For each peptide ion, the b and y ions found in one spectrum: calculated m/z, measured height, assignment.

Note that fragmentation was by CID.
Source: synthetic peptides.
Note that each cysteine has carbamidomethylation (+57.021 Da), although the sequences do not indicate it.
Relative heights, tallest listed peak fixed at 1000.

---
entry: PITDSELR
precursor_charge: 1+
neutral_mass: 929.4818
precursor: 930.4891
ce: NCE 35
peaks:
  288.203: 290  # y2+
  312.192: 30  # b3+
  417.246: 30  # y3+
  427.219: 170  # b4+
  504.278: 1000  # y4+
  514.251: 30  # b5+
  619.305: 40  # y5+
  643.293: 130  # b6+
  720.352: 60  # y6+
  756.377: 150  # b7+
  833.436: 30  # y7+

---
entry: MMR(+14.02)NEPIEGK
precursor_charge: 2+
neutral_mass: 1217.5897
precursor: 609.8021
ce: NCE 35
peaks:
  204.134: 210  # y2+
  333.177: 140  # y3+
  387.175: 40  # b6++
  433.205: 20  # b3+
  443.717: 30  # b7++
  446.261: 20  # y4+
  478.762: 30  # y8++
  508.239: 40  # b8++
  536.749: 40  # b9++
  543.314: 400  # y5+
  544.282: 80  # y9++
  547.248: 30  # b4+
  676.291: 540  # b5+
  773.343: 30  # b6+
  786.399: 60  # y7+
  886.427: 480  # b7+
  956.516: 10  # y8+
  1015.470: 1000  # b8+
  1072.491: 220  # b9+

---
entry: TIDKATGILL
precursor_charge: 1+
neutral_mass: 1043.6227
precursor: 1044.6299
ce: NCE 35
peaks:
  458.261: 40  # b4+
  529.298: 150  # b5+
  587.376: 20  # y6+
  630.346: 100  # b6+
  687.367: 70  # b7+
  715.471: 70  # y7+
  800.451: 930  # b8+
  830.498: 90  # y8+
  913.535: 1000  # b9+

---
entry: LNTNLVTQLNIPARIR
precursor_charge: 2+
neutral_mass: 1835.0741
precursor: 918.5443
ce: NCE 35
peaks:
  288.203: 69  # y2+
  329.182: 172  # b3+
  443.225: 241  # b4+
  444.304: 103  # y3+
  476.806: 69  # y8++
  515.341: 69  # y4+
  540.835: 207  # y9++
  556.309: 379  # b5+
  591.359: 379  # y10++
  612.394: 965  # y5+
  640.893: 241  # y11++
  655.377: 241  # b6+
  697.436: 483  # y12++
  725.478: 414  # y6+
  754.457: 379  # y13++
  756.425: 103  # b7+
  774.946: 241  # b14++
  804.981: 1000  # y14++
  831.489: 103  # b15++
  839.521: 517  # y7+
  862.002: 276  # y15++
  884.484: 241  # b8+
  952.605: 379  # y8+
  997.568: 241  # b9+
  1080.664: 345  # y9+
  1111.611: 207  # b10+
  1181.711: 724  # y10+
  1224.695: 379  # b11+
  1280.780: 345  # y11+
  1393.864: 69  # y12+
  1548.886: 345  # b14+
  1661.970: 724  # b15+

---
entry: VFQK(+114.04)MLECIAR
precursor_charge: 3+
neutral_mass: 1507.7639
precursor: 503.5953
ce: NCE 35
peaks:
  175.119: 60  # y1+
  246.156: 170  # y2+
  247.144: 290  # b2+
  260.139: 80  # y4++
  309.174: 10  # b4++
  324.660: 110  # y5++
  359.240: 190  # y3+
  375.203: 190  # b3+
  381.202: 230  # y6++
  431.236: 320  # b6++
  446.723: 180  # y7++
  495.758: 110  # b7++
  519.271: 500  # y4+
  567.792: 360  # y8++
  575.773: 80  # b8++
  617.341: 110  # b4+
  631.821: 970  # y9++
  632.315: 1000  # b9++
  648.313: 600  # y5+
  667.833: 60  # b10++
  705.355: 420  # y10++
  748.381: 140  # b5+
  761.397: 130  # y6+
  861.465: 90  # b6+
  892.438: 30  # y7+
  990.508: 30  # b7+

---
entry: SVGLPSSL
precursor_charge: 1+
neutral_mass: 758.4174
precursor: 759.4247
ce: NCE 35
peaks:
  306.166: 10  # y3+
  357.213: 20  # b4+
  403.219: 1000  # y4+
  454.266: 20  # b5+
  516.303: 30  # y5+
  541.298: 40  # b6+
  573.324: 100  # y6+
  628.330: 80  # b7+

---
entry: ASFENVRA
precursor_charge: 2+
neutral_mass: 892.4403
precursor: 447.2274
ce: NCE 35
peaks:
  159.076: 60  # b2+
  246.156: 150  # y2+
  306.145: 20  # b3+
  345.224: 90  # y3+
  368.193: 1000  # y6++
  402.704: 310  # b7++
  411.709: 190  # y7++
  435.187: 100  # b4+
  459.267: 230  # y4+
  549.230: 30  # b5+
  588.310: 260  # y5+
  648.299: 50  # b6+
  735.378: 280  # y6+
  804.400: 10  # b7+
  822.410: 20  # y7+

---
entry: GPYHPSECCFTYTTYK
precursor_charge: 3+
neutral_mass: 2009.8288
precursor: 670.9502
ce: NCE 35
peaks:
  228.106: 56  # b4++
  276.632: 111  # b5++
  310.176: 111  # y2+
  318.145: 74  # b3+
  338.171: 56  # y5++
  384.669: 56  # b7++
  388.695: 93  # y6++
  411.224: 296  # y3+
  455.204: 315  # b4+
  462.229: 111  # y7++
  464.685: 407  # b8++
  512.271: 352  # y4+
  542.244: 407  # y8++
  544.700: 370  # b9++
  552.257: 111  # b5+
  618.234: 815  # b10++
  622.260: 426  # y9++
  639.289: 278  # b6+
  675.335: 74  # y5+
  686.781: 37  # y10++
  730.297: 37  # y11++
  750.290: 185  # b12++
  768.331: 185  # b7+
  776.383: 1000  # y6+
  778.823: 704  # y12++
  800.813: 56  # b13++
  847.353: 93  # y13++
  851.337: 56  # b14++
  923.451: 796  # y7+
  928.362: 204  # b8+
  932.869: 74  # b15++
  1083.482: 148  # y8+
  1088.392: 148  # b9+
  1235.461: 19  # b10+
  1243.512: 37  # y9+